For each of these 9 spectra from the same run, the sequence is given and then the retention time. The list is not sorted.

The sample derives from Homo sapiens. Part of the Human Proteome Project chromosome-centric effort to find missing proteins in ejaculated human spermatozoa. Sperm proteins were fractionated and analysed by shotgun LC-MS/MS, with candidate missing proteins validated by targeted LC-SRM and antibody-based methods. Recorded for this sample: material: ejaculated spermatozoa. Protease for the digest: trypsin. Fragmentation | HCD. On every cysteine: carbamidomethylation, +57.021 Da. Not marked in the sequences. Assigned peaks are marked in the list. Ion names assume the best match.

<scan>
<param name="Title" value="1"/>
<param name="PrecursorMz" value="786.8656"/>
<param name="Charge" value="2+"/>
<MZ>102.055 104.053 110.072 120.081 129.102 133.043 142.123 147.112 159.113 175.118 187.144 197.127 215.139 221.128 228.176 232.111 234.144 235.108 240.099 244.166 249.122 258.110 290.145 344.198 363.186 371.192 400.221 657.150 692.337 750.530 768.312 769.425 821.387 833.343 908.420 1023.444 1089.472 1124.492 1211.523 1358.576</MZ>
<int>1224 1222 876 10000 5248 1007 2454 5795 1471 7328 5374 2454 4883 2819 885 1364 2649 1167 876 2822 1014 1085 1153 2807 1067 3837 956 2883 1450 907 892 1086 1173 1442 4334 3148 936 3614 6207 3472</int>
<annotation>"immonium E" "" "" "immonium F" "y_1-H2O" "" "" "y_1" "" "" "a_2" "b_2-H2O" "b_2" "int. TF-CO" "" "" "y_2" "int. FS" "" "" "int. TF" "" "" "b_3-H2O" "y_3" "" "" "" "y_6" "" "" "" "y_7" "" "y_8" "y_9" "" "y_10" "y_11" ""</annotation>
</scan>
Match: ITFSTDSESELESK
Certainty: 99%
Eluted at 69.5 min

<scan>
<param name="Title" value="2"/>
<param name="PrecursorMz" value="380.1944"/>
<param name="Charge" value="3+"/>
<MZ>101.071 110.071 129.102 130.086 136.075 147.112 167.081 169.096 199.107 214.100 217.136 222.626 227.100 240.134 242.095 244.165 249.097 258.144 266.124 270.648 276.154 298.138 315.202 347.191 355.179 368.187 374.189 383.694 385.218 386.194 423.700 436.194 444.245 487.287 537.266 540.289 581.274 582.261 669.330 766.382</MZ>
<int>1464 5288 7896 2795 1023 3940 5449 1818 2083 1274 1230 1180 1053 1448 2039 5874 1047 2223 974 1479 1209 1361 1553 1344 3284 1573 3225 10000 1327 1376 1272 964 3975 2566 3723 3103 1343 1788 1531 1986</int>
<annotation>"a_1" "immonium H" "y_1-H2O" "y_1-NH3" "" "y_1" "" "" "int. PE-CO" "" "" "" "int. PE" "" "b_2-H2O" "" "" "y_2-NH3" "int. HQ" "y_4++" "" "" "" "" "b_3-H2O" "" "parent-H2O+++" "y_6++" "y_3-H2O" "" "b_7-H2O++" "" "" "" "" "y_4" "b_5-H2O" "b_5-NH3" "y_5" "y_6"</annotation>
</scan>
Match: QMLPEHQQK
Certainty: 99%
Eluted at 23.2 min

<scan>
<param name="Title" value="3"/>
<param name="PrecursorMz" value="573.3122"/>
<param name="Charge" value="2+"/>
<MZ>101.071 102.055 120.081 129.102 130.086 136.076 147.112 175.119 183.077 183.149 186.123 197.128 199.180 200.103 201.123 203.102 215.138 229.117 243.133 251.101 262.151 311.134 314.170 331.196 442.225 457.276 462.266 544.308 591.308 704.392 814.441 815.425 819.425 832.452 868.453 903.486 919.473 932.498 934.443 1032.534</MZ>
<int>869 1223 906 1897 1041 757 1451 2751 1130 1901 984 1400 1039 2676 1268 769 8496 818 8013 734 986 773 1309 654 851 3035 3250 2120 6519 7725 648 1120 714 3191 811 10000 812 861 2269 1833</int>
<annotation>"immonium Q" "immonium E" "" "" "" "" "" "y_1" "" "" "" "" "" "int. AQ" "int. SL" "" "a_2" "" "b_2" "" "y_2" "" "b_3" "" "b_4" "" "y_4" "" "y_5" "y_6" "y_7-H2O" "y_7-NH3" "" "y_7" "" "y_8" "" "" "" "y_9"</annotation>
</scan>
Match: LEAQIESLSR
Certainty: 99%
Eluted at 64.6 min

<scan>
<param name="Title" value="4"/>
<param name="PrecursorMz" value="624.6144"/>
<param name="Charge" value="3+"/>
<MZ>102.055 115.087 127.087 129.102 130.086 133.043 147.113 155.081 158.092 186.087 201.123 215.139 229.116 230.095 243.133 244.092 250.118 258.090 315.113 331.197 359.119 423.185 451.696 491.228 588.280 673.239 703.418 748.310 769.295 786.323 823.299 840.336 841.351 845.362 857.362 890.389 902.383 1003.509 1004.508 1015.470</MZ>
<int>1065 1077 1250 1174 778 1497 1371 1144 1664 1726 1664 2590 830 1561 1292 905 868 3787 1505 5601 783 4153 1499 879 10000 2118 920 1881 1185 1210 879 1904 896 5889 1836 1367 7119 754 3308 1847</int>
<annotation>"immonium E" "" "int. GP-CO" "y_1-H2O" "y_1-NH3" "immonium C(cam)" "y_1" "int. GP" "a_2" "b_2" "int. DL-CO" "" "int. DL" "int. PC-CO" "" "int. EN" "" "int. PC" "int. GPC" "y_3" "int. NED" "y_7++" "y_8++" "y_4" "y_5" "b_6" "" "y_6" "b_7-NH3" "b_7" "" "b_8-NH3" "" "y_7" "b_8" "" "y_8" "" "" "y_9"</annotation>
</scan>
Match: NAENEDLALGPCPCPSK
Certainty: 99%
Eluted at 64.8 min

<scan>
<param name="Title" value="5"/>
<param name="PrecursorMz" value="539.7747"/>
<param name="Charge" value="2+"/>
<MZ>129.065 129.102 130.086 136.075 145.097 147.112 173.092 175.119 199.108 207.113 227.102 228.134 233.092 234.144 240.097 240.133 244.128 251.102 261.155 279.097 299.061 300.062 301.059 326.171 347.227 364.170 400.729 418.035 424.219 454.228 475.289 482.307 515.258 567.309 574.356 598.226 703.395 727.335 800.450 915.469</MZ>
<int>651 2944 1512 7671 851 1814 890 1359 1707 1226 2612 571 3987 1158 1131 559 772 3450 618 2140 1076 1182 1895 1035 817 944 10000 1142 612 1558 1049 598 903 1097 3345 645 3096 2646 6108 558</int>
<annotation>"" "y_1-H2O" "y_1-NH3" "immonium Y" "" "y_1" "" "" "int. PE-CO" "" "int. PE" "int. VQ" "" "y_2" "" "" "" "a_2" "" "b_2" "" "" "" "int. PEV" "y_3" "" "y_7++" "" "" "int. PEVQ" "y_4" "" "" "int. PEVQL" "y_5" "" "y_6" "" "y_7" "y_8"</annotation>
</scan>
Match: YDPEVQLSK
Certainty: 99%
Eluted at 53.7 min

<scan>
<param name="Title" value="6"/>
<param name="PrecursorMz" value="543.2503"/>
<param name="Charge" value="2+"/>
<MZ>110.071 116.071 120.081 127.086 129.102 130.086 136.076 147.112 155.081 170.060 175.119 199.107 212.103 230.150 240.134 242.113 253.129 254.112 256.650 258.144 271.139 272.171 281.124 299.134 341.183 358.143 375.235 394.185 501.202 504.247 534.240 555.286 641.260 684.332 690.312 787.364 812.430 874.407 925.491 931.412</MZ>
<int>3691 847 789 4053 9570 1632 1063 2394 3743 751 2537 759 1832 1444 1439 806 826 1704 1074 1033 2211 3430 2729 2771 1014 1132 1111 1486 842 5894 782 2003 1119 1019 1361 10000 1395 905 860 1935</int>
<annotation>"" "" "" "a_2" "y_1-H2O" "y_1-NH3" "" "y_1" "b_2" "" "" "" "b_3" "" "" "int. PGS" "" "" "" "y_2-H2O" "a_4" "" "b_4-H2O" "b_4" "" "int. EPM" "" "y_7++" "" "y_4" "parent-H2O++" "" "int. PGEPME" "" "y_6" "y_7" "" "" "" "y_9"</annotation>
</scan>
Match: GPGSPGEPMEK
Certainty: 99%
Eluted at 27.7 min

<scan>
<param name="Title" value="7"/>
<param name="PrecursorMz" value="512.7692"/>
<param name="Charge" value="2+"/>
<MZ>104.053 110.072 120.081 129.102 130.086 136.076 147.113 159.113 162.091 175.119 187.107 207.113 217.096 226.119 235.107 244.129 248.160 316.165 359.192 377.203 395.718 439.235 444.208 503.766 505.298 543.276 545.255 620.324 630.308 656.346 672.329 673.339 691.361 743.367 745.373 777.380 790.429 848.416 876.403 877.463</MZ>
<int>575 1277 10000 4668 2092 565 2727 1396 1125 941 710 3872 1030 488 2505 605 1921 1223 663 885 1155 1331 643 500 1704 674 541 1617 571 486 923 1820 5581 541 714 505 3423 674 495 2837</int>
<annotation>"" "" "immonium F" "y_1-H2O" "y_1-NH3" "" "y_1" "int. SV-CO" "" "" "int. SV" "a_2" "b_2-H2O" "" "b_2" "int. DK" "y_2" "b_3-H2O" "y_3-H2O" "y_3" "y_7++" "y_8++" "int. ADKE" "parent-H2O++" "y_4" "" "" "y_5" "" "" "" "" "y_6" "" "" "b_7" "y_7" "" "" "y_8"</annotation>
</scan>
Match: FSVADKETK
Certainty: 99%
Eluted at 27.3 min

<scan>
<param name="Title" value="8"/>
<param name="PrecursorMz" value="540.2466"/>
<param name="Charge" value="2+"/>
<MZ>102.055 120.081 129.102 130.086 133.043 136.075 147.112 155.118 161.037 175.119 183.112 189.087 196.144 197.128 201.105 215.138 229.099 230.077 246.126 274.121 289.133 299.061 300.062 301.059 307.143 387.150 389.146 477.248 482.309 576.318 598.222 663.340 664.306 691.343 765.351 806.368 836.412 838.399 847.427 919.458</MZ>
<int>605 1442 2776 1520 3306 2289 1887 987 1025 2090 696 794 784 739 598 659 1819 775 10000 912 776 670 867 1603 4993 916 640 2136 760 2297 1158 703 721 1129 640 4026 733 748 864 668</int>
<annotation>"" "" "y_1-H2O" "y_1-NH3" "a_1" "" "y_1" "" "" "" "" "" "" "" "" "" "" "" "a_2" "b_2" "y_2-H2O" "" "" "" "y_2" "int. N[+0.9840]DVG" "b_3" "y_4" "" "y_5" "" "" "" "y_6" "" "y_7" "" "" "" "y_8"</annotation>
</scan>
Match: CLN[+0.9840]DVGICK
Certainty: 99%
Eluted at 54.8 min

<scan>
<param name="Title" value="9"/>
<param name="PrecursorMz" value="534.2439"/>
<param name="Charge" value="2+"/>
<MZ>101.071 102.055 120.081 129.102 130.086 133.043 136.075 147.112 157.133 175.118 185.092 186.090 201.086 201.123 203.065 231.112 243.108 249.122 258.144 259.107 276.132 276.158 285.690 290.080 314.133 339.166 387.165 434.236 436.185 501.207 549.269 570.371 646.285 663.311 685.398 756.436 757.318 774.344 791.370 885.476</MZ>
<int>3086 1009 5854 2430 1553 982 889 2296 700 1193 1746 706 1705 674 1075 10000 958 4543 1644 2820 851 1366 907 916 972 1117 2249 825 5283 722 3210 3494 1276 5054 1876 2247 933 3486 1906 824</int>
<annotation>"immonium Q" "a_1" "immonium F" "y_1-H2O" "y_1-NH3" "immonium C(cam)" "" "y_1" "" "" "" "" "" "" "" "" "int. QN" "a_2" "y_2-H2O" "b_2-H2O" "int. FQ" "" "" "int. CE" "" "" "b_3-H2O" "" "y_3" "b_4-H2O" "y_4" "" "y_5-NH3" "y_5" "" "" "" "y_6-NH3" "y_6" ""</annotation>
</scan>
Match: EFQNLCEK
Certainty: 99%
Eluted at 43.1 min